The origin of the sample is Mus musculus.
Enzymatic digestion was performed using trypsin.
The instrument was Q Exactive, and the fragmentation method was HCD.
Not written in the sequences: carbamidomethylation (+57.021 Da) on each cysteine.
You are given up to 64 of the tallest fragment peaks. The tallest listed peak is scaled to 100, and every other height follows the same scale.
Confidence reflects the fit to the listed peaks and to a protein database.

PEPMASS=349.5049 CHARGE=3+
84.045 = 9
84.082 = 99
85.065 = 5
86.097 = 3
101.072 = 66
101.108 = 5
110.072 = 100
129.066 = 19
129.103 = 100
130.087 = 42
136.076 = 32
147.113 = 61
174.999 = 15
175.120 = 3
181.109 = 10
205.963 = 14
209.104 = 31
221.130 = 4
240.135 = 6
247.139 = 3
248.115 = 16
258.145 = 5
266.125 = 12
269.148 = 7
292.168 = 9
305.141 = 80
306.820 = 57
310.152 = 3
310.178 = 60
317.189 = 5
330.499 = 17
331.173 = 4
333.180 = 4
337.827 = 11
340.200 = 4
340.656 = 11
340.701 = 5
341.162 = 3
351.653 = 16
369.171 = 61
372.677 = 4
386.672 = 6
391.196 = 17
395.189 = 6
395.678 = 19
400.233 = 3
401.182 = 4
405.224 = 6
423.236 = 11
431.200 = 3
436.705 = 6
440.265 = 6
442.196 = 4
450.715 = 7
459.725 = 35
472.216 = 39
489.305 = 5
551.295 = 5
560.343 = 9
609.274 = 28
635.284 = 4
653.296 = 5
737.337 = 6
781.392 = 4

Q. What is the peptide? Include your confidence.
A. GAHAREDYK (99%)

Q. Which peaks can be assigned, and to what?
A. 84.045 = imm E-H2O | 84.082 = imm K-NH3 | 101.072 = a2 | 101.108 = imm K | 110.072 = imm H | 129.066 = b2 | 129.103 = y1-H2O | 130.087 = y1-NH3 | 136.076 = imm Y | 147.113 = y1 | 181.109 = internal AH-CO | 209.104 = internal AH | 247.139 = b5²⁺ | 248.115 = b3-H2O | 266.125 = b3 | 292.168 = y2-H2O | 306.820 = y7³⁺ | 310.178 = y2 | 330.499 = y8³⁺ | 369.171 = b7²⁺ | 391.196 = y6²⁺ | 401.182 = internal RED | 442.196 = b8-NH3²⁺ | 450.715 = y7-H2O²⁺ | 459.725 = y7²⁺ | 472.216 = internal ARED | 737.337 = b7 | 781.392 = y6